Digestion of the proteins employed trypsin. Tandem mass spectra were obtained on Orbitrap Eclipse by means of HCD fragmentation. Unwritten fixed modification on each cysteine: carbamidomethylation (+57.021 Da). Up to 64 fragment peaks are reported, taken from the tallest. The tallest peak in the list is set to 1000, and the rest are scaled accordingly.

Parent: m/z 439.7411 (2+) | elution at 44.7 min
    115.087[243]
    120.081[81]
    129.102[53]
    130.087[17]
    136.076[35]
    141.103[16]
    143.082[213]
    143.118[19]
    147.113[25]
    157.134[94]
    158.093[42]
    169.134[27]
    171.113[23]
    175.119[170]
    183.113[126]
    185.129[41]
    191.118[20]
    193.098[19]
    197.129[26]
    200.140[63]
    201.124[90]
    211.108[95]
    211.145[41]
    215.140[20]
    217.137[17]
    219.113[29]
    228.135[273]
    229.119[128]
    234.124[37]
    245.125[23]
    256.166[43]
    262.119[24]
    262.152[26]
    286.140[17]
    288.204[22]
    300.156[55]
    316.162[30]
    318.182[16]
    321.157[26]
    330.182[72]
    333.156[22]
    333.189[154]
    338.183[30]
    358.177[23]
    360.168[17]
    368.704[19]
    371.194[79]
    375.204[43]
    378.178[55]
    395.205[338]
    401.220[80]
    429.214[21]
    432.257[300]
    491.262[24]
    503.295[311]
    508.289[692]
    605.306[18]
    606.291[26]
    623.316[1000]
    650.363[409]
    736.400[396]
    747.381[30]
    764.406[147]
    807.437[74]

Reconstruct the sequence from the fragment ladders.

From precursor m/z 439.7411 and charge 2+, the neutral mass comes to 877.468 Da.

y ladder from the C-terminus, baseline water + proton = 19.018:
y1 175.119: +156.101 = R
y2 338.183: +163.064 = Y
y3 395.205: +57.022 = G
y4 508.289: +113.084 = L/I
y5 623.316: +115.027 = D
y6 736.400: +113.084 = L/I
y7 807.437: +71.037 = A
Subtract the last y ion from the whole peptide (MH+): 71.04 = A

b series, N-terminal residue first, counted from a proton (1.007):
b2 143.082: +142.075 = perhaps A + A
b3 256.166: +113.084 = L/I
b4 371.194: +115.028 = D

The peptide AAIDIGYR is the match, with a theoretical mass of 877.466 Da. The mass differences alone cannot distinguish L from I.

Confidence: 0.99
Peaks accounted for: 115.087 -> a(2) | 136.076 -> Imm-Y | 143.082 -> b(2) | 143.118 -> int. IG-CO | 157.134 -> int. AI-CO | 158.093 -> y(1)-NH3 | 171.113 -> int. IG | 175.119 -> y(1) | 185.129 -> int. AI | 201.124 -> int. ID-CO | 229.119 -> int. ID | 256.166 -> b(3) | 286.140 -> int. DIG | 300.156 -> int. AID | 321.157 -> y(2)-NH3 | 338.183 -> y(2) | 368.704 -> y(6) 2+ | 371.194 -> b(4) | 378.178 -> y(3)-NH3 | 395.205 -> y(3) | 491.262 -> y(4)-NH3 | 508.289 -> y(4) | 605.306 -> y(5)-H2O | 606.291 -> y(5)-NH3 | 623.316 -> y(5) | 736.400 -> y(6) | 807.437 -> y(7)
Probable second peptide in the scan: LNFAVASR (2+, m/z 439.25): 228.135 -> b(2) | 262.152 -> y(2) | 333.189 -> y(3) | 375.204 -> b(3) | 432.257 -> y(4) | 503.295 -> y(5) | 650.363 -> y(6) | 764.406 -> y(7)